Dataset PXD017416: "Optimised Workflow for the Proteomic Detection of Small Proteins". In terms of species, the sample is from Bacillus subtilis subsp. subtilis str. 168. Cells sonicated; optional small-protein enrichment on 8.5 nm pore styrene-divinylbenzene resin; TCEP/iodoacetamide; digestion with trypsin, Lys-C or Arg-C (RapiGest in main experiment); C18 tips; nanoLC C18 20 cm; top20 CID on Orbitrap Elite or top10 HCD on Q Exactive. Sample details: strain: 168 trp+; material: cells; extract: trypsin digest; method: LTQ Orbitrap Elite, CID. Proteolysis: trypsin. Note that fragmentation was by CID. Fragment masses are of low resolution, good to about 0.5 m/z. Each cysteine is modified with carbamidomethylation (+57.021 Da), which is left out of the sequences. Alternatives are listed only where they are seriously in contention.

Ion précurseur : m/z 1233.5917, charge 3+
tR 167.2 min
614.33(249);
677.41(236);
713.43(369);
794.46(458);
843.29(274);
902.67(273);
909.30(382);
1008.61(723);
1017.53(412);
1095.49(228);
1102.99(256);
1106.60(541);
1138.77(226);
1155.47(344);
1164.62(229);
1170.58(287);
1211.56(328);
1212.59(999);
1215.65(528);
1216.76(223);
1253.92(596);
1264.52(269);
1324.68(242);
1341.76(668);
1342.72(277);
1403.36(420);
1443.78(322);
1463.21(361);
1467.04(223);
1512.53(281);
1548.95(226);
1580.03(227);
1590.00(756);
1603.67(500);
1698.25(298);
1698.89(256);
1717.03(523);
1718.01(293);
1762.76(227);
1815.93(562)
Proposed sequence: QAELVVKEEGAVEEGN(deam)TVVLDFEGFVDGEAFEGGK (moderate, 70%) / Q(deam)AELVVKEEGAVEEGNTVVLDFEGFVDGEAFEGGK (very weak, 10%) / another sequence or form (very weak, 20%)
Same sequence; the site is what is uncertain.
Neutral mass: 3697.753 Da
Labelled peaks, taking the likeliest candidate:
y_8	794.46
y_9	909.30
y_11	1155.47
y_12	1212.59
y_13	1341.76
y_15	1603.67
y_16	1717.03
y_17	1815.93
y_30 2+	1580.03
b_12	1253.92
y_13-NH3	1324.68
y_16-H2O	1698.89
b_22-H2O 2+	1170.58
y_10 or y_19 2+	1008.61
y_13 isotope	1342.72
y_16 isotope	1718.01